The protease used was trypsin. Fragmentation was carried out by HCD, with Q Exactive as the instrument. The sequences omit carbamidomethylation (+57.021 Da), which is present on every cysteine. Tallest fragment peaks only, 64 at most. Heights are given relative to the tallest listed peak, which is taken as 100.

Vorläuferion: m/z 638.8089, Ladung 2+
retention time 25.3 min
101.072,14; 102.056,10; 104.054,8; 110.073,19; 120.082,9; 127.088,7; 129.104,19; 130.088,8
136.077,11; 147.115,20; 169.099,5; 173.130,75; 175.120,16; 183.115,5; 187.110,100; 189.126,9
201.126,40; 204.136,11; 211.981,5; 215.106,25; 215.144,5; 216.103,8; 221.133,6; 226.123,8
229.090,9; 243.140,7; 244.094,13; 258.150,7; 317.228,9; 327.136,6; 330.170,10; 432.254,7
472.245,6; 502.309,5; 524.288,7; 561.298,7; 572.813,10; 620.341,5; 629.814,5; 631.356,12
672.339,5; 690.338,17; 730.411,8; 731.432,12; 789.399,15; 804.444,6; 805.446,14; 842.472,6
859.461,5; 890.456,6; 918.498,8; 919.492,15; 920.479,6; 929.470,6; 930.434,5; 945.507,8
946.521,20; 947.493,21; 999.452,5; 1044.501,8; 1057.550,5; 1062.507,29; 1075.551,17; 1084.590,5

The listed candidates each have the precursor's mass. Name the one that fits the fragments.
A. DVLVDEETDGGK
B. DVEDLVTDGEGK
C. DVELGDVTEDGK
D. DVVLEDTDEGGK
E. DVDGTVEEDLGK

Select E (DVDGTVEEDLGK). Matched b and y ions per candidate: 4 for A, 4 for B, 4 for C, 4 for D and 9 for E.

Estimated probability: 99%
Peak labels:
- 102.056: E immonium
- 129.104: y1-H2O
- 130.088: y1-NH3
- 147.115: y1
- 187.110: a2
- 204.136: y2
- 215.106: b2
- 258.150: GTV internal
- 330.170: TVE internal
- 432.254: y4
- 561.298: y5
- 672.339: y6-H2O
- 690.338: y6
- 789.399: y7
- 890.456: y8
- 929.470: y9-H2O
- 930.434: y9-NH3
- 947.493: y9
- 1044.501: y10-H2O
- 1062.507: y10